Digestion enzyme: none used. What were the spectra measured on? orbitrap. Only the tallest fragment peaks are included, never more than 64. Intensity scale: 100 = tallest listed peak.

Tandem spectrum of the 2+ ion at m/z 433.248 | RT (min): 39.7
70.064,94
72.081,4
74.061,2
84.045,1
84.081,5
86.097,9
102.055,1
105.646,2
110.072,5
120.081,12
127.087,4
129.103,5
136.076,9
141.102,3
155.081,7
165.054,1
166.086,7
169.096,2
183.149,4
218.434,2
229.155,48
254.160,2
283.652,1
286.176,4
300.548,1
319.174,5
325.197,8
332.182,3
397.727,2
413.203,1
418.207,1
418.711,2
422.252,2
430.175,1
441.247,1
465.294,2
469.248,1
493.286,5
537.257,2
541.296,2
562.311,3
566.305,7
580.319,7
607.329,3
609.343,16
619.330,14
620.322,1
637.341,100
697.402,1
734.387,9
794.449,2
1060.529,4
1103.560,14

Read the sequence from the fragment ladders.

For precursor m/z 433.248 and charge 2+: neutral mass 864.481 Da.

Reading the y ions from the C-terminus, with water plus a proton (19.018) as the start:
y2 229.155: +210.137 = a gap (could be L/I + P, in either order)
y3 286.176: +57.021 = G
y? 541.296: +255.120 = an unread stretch
y? 697.402: +156.106 = R
y? 794.449: +97.047 = P
Subtract the last y ion from the whole peptide (MH+): 71.04 = A

b ions: N-terminus first, starting mass one proton (1.007):
b2 169.096: +168.089 = a gap (could be A + P, in either order)
b3 325.197: +156.101 = R
b4 422.252: +97.055 = P
b5 493.286: +71.034 = A
b6 580.319: +87.033 = S
b7 637.341: +57.022 = G
b8 734.387: +97.046 = P
What is left from the last b ion to MH+ less water: 113.09 = L/I

The peptide in the match is APRPASGPI, at 864.482 Da by calculation. These steps cannot tell L from I.

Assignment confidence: 99%
Peaks accounted for: Imm-P = 70.064, Imm-L/I = 86.097, int GP-CO = 127.087, a2 = 141.102, int GP = 155.081, b2 = 169.096, y2 = 229.155, int PR = 254.160, y3 = 286.176, b7²⁺ = 319.174, b3 = 325.197, y8²⁺ = 397.727, b4 = 422.252, a5 = 465.294, b5 = 493.286, y6 = 541.296, b6-H2O = 562.311, int PRPASG = 566.305, b6 = 580.319, a7 = 609.343, b7-H2O = 619.330, b7 = 637.341, y7 = 697.402, b8 = 734.387, y8 = 794.449